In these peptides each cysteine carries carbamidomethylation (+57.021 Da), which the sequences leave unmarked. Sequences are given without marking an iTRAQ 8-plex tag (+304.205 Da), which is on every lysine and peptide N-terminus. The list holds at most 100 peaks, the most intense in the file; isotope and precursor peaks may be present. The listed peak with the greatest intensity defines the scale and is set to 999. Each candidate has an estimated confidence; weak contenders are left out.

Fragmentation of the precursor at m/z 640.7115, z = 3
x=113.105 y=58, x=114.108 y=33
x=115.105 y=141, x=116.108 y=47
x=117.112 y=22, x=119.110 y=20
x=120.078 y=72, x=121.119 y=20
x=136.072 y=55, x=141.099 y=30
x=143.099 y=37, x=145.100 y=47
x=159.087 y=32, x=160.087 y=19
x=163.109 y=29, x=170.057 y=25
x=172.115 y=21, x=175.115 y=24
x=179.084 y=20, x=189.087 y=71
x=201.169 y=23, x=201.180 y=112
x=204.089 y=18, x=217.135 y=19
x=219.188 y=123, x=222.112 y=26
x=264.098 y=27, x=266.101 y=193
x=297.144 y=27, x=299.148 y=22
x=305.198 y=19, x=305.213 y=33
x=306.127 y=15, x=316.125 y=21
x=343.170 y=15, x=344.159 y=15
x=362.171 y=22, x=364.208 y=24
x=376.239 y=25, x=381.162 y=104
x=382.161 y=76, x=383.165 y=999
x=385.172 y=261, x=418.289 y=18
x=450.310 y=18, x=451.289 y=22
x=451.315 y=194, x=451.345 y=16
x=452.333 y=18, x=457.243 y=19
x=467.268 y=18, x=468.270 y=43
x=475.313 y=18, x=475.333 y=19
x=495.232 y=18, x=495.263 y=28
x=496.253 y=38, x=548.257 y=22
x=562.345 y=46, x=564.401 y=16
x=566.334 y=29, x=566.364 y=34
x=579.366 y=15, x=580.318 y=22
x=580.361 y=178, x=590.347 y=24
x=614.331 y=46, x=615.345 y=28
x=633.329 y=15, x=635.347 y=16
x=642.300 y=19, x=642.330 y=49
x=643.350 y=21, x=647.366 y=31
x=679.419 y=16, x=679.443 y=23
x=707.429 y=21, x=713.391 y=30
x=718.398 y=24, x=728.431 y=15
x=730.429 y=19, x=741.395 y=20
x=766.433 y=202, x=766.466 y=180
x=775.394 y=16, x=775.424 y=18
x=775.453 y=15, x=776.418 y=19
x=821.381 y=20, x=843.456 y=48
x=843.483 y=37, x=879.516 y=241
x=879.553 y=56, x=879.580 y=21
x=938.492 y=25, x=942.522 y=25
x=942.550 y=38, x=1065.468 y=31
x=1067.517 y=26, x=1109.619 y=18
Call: YFLDVVSLLDK (prob. 0.90)
Modifications: only the fixed ones
Explained intensity: 16%
Cleavages seen: 9 of 10
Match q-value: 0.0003
Protein: Peroxisomal membrane protein PEX14 (Ahy_A09g046426, A0A445BPS1)
Protein positions: 229-239
Organism: Arachis hypogaea
Precursor neutral mass: 1919.113 Da
Residues whose order the peaks leave open: S7-L8
Fragment annotation: 451.315 is y(1) +K, 566.334 is y(2) +D, 679.419 is y(3) +L, 879.553 is y(5) +SL, 468.270 is b(1) +Y, 615.345 is b(2) +F, 728.431 is b(3) +L, 843.456 is b(4) +D, 942.522 is b(5) +V, 305.213 is whole tag, 113.105 is reporter ion, 114.108 is reporter ion, 115.105 is reporter ion, 116.108 is reporter ion, 117.112 is reporter ion, 119.110 is reporter ion, 121.119 is reporter ion

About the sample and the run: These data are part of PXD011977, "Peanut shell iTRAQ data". The origin of the sample is Arachis hypogaea. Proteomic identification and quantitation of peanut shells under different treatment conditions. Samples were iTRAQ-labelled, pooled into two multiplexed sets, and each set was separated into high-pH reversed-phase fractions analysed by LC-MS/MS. Conditions of this sample: run type: fraction series; material: shell; extract: high-pH reversed-phase peptide fraction; itraq channels: mixed treatment conditions. Digestion enzyme: trypsin. Source instrument: TripleTOF 5600.